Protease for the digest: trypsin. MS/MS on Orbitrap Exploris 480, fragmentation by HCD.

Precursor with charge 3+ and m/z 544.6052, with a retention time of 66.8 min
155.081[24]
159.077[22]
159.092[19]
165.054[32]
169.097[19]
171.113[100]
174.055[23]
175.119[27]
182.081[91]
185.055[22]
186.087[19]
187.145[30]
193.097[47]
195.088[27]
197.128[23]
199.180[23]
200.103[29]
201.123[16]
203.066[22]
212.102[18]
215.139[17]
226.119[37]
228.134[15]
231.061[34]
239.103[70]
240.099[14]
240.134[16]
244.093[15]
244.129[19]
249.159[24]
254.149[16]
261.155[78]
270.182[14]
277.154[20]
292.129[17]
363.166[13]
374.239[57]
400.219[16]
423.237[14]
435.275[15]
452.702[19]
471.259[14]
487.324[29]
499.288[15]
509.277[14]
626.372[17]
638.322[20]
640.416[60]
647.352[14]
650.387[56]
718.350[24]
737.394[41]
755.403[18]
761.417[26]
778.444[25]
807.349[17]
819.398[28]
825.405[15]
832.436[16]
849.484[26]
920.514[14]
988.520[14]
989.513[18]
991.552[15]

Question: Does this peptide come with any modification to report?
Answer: Nope.

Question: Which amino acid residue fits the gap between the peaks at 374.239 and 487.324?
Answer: A residue mass of 113.084, that of leucine or isoleucine (L/I), matches the observed gap of 113.085.

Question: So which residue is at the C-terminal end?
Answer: K, that is, lysine.

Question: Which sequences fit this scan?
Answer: DDQQGPAAAQYIINK [secure, 99%]

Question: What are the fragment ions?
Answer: 261.155 y2, 374.239 y3, 650.387 y5, 226.119 internal GPA, 231.061 b2, 487.324 y4, 849.484 y7, 761.417 y6-NH3, 778.444 y6, 203.066 a2, 244.129 y2-NH3, 240.134 internal PAA, 991.552 y9, 920.514 y8, 363.166 internal AQY